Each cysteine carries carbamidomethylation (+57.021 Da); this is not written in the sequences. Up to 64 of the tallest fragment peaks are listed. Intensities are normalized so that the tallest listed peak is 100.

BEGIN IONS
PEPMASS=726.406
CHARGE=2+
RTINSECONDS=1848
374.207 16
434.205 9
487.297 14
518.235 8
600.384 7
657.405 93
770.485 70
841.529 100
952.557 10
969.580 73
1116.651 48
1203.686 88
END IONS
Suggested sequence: TFSFQAIGLLAQR
ID confidence: 99%
Close rivals: none found
Chemical formula: C67H106N18O18
Theoretical neutral mass: 1450.7932 Da
Cleavages seen: 9 of 12
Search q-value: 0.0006
Measured neutral mass: 1450.797 Da
Ion assignments: {"841.53": "y8", "657.41": "y6", "1203.69": "y11", "969.58": "y9", "770.49": "y7", "1116.65": "y10", "374.21": "y3", "487.30": "y4", "952.56": "y9-NH3", "434.21": "internal SFQA", "600.38": "y5"}

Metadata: Origin (species): Arabidopsis thaliana. Conditions of this sample: material: rosette leaf, StrepTactin affinity eluate. The enzyme used for digestion was trypsin. The experiment used Q Exactive as its mass spectrometer.